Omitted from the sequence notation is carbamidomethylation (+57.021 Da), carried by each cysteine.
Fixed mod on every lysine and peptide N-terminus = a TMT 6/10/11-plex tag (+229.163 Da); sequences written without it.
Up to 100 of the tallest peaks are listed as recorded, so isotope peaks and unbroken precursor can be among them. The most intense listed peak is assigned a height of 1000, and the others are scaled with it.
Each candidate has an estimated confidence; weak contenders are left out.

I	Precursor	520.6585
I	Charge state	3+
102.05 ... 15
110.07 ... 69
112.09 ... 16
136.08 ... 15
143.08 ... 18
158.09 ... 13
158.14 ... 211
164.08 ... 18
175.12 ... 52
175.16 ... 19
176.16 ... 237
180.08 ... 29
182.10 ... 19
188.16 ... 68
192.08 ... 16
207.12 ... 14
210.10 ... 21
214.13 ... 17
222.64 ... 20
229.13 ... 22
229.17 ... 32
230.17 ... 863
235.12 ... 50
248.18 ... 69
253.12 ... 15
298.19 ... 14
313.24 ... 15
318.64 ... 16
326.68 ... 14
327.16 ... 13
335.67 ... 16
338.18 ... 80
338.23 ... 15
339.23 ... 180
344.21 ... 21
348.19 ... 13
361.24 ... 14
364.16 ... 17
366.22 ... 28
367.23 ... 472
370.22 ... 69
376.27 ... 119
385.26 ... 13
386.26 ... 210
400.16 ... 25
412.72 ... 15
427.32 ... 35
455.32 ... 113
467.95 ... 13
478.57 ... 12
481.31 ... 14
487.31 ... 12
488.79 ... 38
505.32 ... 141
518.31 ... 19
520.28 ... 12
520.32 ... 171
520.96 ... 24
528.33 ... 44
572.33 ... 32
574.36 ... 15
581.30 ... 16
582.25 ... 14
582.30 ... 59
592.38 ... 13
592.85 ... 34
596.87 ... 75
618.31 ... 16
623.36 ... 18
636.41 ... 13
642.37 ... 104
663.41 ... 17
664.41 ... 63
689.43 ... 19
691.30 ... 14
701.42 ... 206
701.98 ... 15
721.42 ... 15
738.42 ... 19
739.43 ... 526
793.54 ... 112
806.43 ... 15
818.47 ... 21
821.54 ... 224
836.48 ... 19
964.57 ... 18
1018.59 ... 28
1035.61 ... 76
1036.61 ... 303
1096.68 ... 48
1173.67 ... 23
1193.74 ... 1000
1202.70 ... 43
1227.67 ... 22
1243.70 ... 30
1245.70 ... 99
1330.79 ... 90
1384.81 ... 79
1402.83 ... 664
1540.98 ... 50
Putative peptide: HPKPHEK
Reliability: very strong, 99%
PTMs: only the fixed ones
Formula: C63[13C]12H121N16[15N]3O16
Theoretical neutral mass: 1558.9552 Da
Error: -1.0 ppm
Protein's organism: Nematostella vectensis
Residues the ladder does not order: none
Annotated peaks: 102.05 E immonium; 110.07 H immonium; 230.17 whole tag; 339.23 a(1); 364.16 internal PHE; 367.23 b(1); 370.22 y(4)^2; 376.27 y(1); 487.31 y(2)-H2O; 505.32 y(2); 528.33 b(5)^2; 592.38 internal KPH; 592.85 b(6)^2; 642.37 y(3); 689.43 internal PKPH; 721.42 y(4)-H2O; 739.43 y(4); 793.54 a(3); 818.47 internal PKPHE; 821.54 b(3); 1096.68 y(5); 1193.74 y(6)

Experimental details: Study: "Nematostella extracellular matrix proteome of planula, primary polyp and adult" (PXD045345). The material is from Nematostella vectensis. Sample details: material: decellularized mesoglea (extracellular matrix). Protein digestion was performed with trypsin. What were the spectra measured on? Q Exactive.